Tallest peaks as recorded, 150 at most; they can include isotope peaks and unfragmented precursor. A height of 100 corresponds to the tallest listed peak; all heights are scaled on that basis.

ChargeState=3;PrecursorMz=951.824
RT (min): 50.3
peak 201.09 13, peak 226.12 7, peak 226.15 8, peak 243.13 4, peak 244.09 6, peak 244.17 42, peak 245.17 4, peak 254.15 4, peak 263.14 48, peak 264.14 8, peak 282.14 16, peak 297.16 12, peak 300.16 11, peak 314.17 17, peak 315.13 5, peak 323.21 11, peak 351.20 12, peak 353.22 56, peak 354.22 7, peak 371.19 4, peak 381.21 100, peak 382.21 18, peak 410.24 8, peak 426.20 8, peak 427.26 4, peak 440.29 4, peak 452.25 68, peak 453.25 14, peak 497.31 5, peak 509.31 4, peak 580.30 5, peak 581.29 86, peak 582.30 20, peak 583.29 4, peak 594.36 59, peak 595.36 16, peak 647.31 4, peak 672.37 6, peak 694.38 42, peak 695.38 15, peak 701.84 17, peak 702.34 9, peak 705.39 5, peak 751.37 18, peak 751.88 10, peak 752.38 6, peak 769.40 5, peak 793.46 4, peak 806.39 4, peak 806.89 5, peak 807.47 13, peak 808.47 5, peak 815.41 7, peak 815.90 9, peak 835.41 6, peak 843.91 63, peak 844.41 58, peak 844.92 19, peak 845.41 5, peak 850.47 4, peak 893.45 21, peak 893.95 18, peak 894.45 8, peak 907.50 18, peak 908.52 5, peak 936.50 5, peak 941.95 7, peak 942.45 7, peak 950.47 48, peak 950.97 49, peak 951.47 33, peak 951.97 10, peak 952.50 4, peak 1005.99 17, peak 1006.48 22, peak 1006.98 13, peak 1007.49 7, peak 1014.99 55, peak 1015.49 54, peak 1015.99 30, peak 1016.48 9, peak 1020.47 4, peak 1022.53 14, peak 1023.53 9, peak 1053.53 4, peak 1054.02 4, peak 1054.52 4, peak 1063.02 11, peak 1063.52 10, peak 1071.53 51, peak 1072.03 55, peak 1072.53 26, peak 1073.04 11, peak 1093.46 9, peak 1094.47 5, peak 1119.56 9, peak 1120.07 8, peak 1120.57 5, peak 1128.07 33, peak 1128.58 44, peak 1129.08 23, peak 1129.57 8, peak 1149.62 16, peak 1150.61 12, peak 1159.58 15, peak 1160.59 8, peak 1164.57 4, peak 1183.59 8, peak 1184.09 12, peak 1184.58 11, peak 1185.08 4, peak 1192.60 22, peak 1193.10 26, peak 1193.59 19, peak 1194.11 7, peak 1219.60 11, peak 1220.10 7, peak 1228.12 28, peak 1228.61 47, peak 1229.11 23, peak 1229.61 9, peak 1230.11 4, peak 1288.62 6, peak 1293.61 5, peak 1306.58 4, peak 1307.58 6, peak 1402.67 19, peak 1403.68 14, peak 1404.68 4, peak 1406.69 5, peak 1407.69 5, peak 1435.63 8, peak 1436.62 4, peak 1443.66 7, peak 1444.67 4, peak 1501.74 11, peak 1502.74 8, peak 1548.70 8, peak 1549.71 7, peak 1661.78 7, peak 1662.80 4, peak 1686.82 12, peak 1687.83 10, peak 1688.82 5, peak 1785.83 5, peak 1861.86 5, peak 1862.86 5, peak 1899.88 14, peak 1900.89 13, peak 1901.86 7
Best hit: Q[+0.9840]VAVAELLENVGQVNEHDGGAQPGPVPK
Confidence in the match: 90%
Modifications: deamidation on Q1; Elemental formula: C123H197N35O43; Monoisotopic mass: 2852.4305 Da; Matched intensity: 77%; Protein's organism: Homo sapiens; Precursor neutral mass: 2852.450 Da
Explained peaks: internal-AE = 201.09; internal-QP = 226.12; y2-H2O = 226.15; internal-EL = 243.13; internal-EN = 244.09; y2 = 244.17; y2 13C = 245.17; internal-GPV = 254.15; b3-H2O = 282.14; internal-AQP = 297.16; b3 = 300.16; internal-AEL = 314.17; internal-PGPV = 351.20; internal-AVAE = 371.19; b4-H2O = 381.21; b4-H2O 13C = 382.21; internal-AELL = 427.26; y4 = 440.29; b5-H2O = 452.25; b5-H2O 13C = 453.25; y5 = 497.31; y12(2+) = 580.30; b6-H2O = 581.29; b6-H2O 13C = 582.30; y6 = 594.36; y6 13C = 595.36; b7-H2O = 694.38; b7-H2O 13C = 695.38; y14(2+) = 701.84; y14(2+) 13C = 702.34; y7-NH3 = 705.39; y15(2+) = 751.37; y15(2+) 13C = 751.88; y15(2+) 13C2 = 752.38; y8 = 793.46; y16-NH3(2+) = 806.89; y16(2+) = 815.41; y16(2+) 13C = 815.90; y17-NH3(2+) = 835.41; y17(2+) = 843.91; y17(2+) 13C = 844.41; y17(2+) 13C2 = 844.92; y17(2+) 13C3 = 845.41; y9 = 850.47; y18(2+) = 893.45; y18(2+) 13C = 893.95; y18(2+) 13C2 = 894.45; y10 = 907.50; b9-H2O = 936.50; y19-NH3(2+) = 941.95; y19-NH3(2+) 13C = 942.45; y20-H2O(2+) = 1005.99; y20-H2O(2+) 13C = 1006.48; y20-H2O(2+) 13C2 = 1006.98; y20-H2O(2+) 13C3 = 1007.49; y20(2+) = 1014.99; y20(2+) 13C = 1015.49; y20(2+) 13C2 = 1015.99; y11 = 1022.53; y11 13C = 1023.53; y21-NH3(2+) = 1063.02; y21-NH3(2+) 13C = 1063.52; y21(2+) = 1071.53; y21(2+) 13C = 1072.03; y21(2+) 13C2 = 1072.53; y22-NH3(2+) = 1119.56; y22(2+) = 1128.07; y22(2+) 13C = 1128.58; y22(2+) 13C2 = 1129.08; b11-H2O = 1149.62; b11-H2O 13C = 1150.61; y12 = 1159.58; y12 13C = 1160.59; y23-H2O(2+) = 1183.59; y23-H2O(2+) 13C = 1184.09; y23-H2O(2+) 13C2 = 1184.58; y23-H2O(2+) 13C3 = 1185.08; y23(2+) = 1192.60; y23(2+) 13C = 1193.10; y23(2+) 13C2 = 1193.59; y23(2+) 13C3 = 1194.11; y24-NH3(2+) = 1219.60; y24-NH3(2+) 13C = 1220.10; y24(2+) = 1228.12; y24(2+) 13C = 1228.61; y24(2+) 13C2 = 1229.11; y24(2+) 13C3 = 1229.61; y13 = 1288.62; y14 = 1402.67; y14 13C = 1403.68; y14 13C2 = 1404.68; y15 = 1501.74; y15 13C = 1502.74; y17 = 1686.82; y17 13C = 1687.83; y17 13C2 = 1688.82

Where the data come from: Taxonomy: Homo sapiens. Recorded for this sample: run type: fraction series; strain: MHCC97H; material: cells; health: hepatocellular carcinoma; method: Q Exactive, data-dependent LC-MS/MS; fraction: fraction 6. Dissociation method: HCD.